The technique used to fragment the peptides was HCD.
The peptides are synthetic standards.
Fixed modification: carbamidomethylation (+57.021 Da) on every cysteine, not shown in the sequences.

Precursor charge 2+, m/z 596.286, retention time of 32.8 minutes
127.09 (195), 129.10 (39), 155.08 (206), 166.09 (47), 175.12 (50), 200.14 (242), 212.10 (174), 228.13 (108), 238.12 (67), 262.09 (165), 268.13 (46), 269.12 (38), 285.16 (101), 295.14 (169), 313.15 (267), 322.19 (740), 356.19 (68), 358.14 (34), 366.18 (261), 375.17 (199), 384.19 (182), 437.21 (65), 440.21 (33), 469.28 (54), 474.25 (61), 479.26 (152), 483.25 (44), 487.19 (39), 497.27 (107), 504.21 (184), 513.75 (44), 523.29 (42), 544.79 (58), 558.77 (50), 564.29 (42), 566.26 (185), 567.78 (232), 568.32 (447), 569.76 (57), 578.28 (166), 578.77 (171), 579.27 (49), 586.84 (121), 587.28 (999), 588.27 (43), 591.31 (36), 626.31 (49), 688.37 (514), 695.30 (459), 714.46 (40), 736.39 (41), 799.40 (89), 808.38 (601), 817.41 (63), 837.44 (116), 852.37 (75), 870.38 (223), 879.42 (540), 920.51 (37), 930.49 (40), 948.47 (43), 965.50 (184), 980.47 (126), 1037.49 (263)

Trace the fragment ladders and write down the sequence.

The neutral mass is 1190.557 Da for the 2+ precursor at m/z 596.286.

From the C-terminus, the y series, with water plus one proton (19.018) as its origin:
y1 175.12: +156.10 = R
y2 322.19: +147.07 = F
y3 437.21: +115.02 = D
y4 566.26: +129.05 = E
y5 695.30: +129.04 = E
y6 808.38: +113.08 = L/I
y7 879.42: +71.04 = A
y8 980.47: +101.05 = T
y9 1037.49: +57.02 = G
Spacing between the final y ion and MH+: 154.07 = perhaps G + P (order unknown)

b series from the N-terminal end, starting value H+ (1.007):
b2 155.08: +154.07 = perhaps G + P (order unknown)
b3 212.10: +57.02 = G
b4 313.15: +101.05 = T
b5 384.19: +71.04 = A
b6 497.27: +113.08 = L/I
b7 626.31: +129.04 = E
b9 870.38: +244.07 = perhaps D + E, or M(+15.99) + P (order unknown)
Subtracting water and the last b ion from MH+: 303.17 = perhaps F + R (order unknown)

Combined: {154.07}GTALEEDFR. These steps give only the mass of each gap. L = Leu or Ile.

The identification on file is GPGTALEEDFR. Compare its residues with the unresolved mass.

154.07 Da is GP, whose residues add up to 154.074.
Its calculated mass is 1190.557 Da, and the precursor gives 1190.557.

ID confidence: 99%
Identified fragments: prec-18^2 (587.28) | y2 (322.19) | y6 (808.38) | y7 (879.42) | y5 (695.30) | b4 (313.15) | y9 (1037.49) | b5-18 (366.18) | y10^2 (567.78) | b9 (870.38) | b2 (155.08) | a2 (127.09) | y4 (566.26) | b5 (384.19) | b3 (212.10) | b4-18 (295.14) | b6-18 (479.26) | y8 (980.47) | b6 (497.27) | a4 (285.16) | b9-18 (852.37) | a5 (356.19) | y3 (437.21) | a6 (469.28) | y1 (175.12) | y10-18^2 (558.77) | b7 (626.31) | y7^2 (440.21)